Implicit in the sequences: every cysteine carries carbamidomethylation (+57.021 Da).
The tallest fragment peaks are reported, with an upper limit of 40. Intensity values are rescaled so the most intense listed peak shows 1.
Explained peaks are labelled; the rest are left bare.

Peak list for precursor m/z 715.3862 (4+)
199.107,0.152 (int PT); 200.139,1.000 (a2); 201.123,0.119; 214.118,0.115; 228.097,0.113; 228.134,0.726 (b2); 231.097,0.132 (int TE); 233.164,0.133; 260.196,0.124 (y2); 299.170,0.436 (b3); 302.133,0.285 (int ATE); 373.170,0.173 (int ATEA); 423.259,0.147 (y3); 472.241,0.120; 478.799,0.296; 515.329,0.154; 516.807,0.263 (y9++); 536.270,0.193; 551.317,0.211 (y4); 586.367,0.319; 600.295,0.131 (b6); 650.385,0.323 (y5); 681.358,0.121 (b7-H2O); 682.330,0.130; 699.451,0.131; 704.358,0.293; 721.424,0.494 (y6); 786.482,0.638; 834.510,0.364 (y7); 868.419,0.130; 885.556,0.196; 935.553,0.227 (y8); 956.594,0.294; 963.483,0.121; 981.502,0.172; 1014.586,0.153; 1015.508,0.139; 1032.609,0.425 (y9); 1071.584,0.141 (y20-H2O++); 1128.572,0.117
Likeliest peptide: NLATEAVLGSTIAHDSVFPTLAVQYLK
Estimated confidence: 90%
Modified residues: none; Elemental formula: C130H208N32O40; Monoisotopic mass: 2857.5226 Da; Precursor mass error: -2.4 ppm; Intensity explained: 59%; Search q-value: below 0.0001; Taxon: Phaeodactylum tricornutum; Residues the ladder does not order: N1-L2, T4-A6, V7-F18, L26-K27

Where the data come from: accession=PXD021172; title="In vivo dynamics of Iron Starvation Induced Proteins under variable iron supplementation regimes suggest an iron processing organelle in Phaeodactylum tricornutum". The sample is from Phaeodactylum tricornutum. Experimental condition: material: cells. Digestion protease: trypsin. The mass spectrometer used for acquisition was Q Exactive Plus.